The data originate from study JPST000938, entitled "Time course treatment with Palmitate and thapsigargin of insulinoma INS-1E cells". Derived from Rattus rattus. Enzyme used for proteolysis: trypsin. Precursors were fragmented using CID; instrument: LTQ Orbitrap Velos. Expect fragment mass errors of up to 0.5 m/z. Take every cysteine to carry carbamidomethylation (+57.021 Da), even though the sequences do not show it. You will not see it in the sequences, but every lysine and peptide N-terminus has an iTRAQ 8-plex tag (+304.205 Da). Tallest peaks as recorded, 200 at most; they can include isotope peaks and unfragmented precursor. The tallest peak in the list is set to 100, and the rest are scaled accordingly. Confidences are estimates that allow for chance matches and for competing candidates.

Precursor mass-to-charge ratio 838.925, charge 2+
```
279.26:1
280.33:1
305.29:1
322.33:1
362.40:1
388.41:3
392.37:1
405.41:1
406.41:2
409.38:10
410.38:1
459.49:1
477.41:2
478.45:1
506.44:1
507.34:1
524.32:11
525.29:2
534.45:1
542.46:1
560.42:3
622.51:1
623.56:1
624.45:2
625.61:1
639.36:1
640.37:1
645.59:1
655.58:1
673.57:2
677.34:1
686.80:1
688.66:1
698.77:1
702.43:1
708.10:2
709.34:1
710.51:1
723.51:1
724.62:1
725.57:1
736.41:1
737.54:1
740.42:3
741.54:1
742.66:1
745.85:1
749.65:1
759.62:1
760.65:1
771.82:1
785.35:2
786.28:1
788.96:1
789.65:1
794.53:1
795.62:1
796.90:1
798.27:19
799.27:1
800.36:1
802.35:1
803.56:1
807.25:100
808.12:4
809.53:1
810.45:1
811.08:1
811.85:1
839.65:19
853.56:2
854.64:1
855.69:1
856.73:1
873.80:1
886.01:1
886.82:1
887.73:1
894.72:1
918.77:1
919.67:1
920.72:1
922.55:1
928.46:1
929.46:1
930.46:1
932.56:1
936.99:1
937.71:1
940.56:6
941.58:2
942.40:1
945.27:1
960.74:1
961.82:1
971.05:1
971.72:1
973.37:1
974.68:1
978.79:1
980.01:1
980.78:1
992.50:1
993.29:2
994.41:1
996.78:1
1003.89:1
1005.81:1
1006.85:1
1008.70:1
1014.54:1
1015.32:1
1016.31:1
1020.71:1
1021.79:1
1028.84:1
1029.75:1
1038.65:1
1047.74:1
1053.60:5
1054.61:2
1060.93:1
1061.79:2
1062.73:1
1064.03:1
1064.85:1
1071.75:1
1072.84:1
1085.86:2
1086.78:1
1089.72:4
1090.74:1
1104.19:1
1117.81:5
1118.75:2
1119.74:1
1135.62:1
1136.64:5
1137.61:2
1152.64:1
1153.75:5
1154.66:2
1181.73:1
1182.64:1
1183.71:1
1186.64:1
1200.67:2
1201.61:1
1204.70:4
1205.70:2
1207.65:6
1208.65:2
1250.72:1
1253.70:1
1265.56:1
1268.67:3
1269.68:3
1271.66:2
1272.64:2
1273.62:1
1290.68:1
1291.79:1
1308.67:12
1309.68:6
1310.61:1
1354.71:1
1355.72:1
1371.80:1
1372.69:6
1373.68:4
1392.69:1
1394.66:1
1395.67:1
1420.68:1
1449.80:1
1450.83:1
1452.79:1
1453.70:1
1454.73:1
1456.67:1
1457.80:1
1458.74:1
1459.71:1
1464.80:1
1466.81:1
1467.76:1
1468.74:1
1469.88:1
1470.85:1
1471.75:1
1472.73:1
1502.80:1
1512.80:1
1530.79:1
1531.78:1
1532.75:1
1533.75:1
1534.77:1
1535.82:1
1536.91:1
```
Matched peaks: b1 406.41, y3 409.38, y3 isotope 410.38, b2 477.41, b2 isotope 478.45, y4 524.32, y4 isotope 525.29, y6 740.42, y6 isotope 741.54, y7 853.56, y7 isotope 854.64, y8 940.56, y8 isotope 941.58, y9 1053.60, y9 isotope 1054.61, b8-NH3 1136.64, b8-NH3 isotope 1137.61, b8 1153.75, b8 isotope 1154.66, b9 1268.67, b9 isotope 1269.68, y11 1271.66, y11 isotope 1272.64
Putative IDs:
1) TAM(+15.99)LSLTDDSFR (confident)
Modifications: oxidation on M3
Monoisotopic mass: 1675.8394 Da
Share of listed intensity explained: 19%
Bond coverage: 8 of 11
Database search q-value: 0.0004
Measured neutral mass: 1675.835 Da
Residues whose order the peaks leave open: T7-D8, S10-R12